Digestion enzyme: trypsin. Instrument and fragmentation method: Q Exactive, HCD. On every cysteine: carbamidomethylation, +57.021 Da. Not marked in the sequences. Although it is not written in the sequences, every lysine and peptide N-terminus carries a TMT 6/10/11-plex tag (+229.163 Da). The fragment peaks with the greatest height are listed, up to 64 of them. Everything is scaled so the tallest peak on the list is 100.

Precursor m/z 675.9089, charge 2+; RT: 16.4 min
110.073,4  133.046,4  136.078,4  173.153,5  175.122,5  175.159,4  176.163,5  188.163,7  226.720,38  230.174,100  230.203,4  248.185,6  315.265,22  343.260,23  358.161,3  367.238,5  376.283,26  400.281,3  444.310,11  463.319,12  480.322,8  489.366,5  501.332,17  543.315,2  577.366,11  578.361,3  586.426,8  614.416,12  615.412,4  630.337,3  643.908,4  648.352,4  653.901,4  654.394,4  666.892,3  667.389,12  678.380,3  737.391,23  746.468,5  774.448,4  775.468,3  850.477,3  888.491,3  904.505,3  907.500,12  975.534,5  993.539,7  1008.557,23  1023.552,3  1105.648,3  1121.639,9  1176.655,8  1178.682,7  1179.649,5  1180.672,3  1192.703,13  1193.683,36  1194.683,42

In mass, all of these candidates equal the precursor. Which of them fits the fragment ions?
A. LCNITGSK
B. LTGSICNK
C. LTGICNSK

LTGICNSK, option C. The counts of b and y ions that match are 6 for A, 8 for B and 14 for C.

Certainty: 0.99
Marked peaks:
376.283: y1 +K
463.319: y2 +S
577.366: y3 +N
737.391: y4 +C
850.477: y5 +I
907.500: y6 +G
1008.557: y7 +T
343.260: b1 +L
444.310: b2 +T
501.332: b3 +G
614.416: b4 +I
774.448: b5 +C
888.491: b6 +N
975.534: b7 +S
315.265: a1
586.426: a4
666.892: prec-H2O++
667.389: prec-NH3++
133.046: C(cam) immonium
230.174: tag ion
578.361: y3 13C
615.412: b4 13C